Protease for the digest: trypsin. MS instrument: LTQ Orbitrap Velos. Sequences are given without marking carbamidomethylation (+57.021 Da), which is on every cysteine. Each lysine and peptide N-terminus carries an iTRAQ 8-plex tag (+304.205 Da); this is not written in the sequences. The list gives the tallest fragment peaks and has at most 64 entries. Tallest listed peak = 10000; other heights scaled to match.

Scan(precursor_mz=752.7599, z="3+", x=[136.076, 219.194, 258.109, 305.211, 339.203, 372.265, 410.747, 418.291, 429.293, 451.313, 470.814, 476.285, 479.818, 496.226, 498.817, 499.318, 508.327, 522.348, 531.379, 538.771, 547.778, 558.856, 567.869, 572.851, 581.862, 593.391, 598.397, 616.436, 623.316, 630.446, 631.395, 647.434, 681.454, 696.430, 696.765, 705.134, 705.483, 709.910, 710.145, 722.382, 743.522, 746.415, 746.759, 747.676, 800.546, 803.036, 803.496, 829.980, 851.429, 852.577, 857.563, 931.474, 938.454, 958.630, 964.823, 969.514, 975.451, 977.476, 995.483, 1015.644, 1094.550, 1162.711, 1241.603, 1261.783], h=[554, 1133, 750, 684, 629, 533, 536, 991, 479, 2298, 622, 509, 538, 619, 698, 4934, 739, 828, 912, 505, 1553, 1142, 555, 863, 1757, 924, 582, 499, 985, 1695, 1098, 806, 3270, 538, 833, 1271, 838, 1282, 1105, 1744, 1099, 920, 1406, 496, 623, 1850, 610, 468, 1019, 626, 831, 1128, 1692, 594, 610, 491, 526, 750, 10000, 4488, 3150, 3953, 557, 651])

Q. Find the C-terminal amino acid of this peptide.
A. Arginine, i.e. R.

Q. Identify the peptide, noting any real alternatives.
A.
#1 ILVLGGTGFVGSQ[+0.9840]VM[+15.9949]STLR (almost certain)

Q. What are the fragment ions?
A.
- 476.285: y(4)
- 623.316: y(5) +M[+15.9949]
- 722.382: y(6) +V
- 851.429: y(7) +Q[+0.9840]
- 938.454: y(8) +S
- 995.483: y(9) +G
- 1094.550: y(10) +V
- 547.778: y(10)²⁺
- 1241.603: y(11) +F
- 418.291: b(1) +I
- 531.379: b(2) +L
- 630.446: b(3) +V
- 743.522: b(4) +L
- 800.546: b(5) +G
- 857.563: b(6) +G
- 958.630: b(7) +T
- 1015.644: b(8) +G
- 1162.711: b(9) +F
- 1261.783: b(10) +V
- 977.476: y(9)-H2O
- 538.771: y(10)-H2O²⁺
- 746.759: precursor-H2O³⁺
- 305.211: whole tag

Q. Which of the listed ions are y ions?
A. y4, y5, y6, y7, y8, y9, y10 and y11.

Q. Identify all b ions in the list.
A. b1, b2, b3, b4, b5, b6, b7, b8, b9 and b10.